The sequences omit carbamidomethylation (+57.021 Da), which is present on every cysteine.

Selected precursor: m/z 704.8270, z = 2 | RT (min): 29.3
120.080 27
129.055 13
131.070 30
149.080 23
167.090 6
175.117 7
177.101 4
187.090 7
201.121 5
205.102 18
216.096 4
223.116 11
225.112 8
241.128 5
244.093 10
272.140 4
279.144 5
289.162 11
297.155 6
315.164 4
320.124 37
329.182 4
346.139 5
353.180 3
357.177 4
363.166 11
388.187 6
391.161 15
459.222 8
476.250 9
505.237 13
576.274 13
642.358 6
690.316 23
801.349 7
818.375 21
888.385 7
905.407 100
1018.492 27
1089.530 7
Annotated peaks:
- 175.117: y1 +R
- 289.162: y2 +N
- 505.237: y4 +SE
- 576.274: y5 +A
- 690.316: y6 +N
- 818.375: y7 +Q
- 905.407: y8 +S
- 1018.492: y9 +L
- 1089.530: y10 +A
- 320.124: b3 +FGD
- 391.161: b4 +A
- 801.349: y7-NH3
- 888.385: y8-NH3
- 177.101: a2
- 363.166: a4
- 216.096: internal SQ
- 244.093: internal EN
- 329.182: internal LSQ
- 357.177: internal GDAL
- 120.080: imm F
Candidates, best first:
1. FGDALSQNASENR, secure
Modifications: none
Monoisotopic mass: 1407.6379 Da
Matched intensity: 66%
Bond coverage: 9 of 12
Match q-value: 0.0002
Residues whose order the peaks leave open: F1-D3, S10-E11

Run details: Conditions of this sample: organism: Physcomitrella patens. Proteins were proteolysed with trypsin. Recorded on Q Exactive.